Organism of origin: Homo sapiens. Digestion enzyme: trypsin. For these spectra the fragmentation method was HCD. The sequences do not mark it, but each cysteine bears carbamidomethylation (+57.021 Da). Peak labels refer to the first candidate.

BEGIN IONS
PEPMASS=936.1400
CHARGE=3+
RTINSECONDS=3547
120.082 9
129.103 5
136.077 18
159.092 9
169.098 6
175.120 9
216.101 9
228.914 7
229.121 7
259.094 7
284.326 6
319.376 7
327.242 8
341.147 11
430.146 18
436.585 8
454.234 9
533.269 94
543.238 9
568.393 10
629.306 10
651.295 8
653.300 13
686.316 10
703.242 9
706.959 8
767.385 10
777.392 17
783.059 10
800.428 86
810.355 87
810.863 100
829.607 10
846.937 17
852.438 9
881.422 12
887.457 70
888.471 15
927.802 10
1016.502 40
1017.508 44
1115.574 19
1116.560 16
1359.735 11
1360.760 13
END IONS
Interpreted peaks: 175.120 y1 +R; 533.269 y5; 800.428 y8 +PAV; 887.457 y9 +S; 1016.502 y10 +E; 1115.574 y11 +V; 259.094 b2 +[+42.0106]-SE; 120.082 immonium F; 1017.508 y10 iso1
Peptide: [+42.0106]-SEEIQKRFLQSSSEVESPAVPSSSR
Assignment confidence: 0.90
Elemental formula: C118H192N34O45
Intensity explained: 41%
Bond coverage: 7 of 24
Source protein: Protein MCM10 homolog (MCM10, Q7L590)
Protein positions: 577-601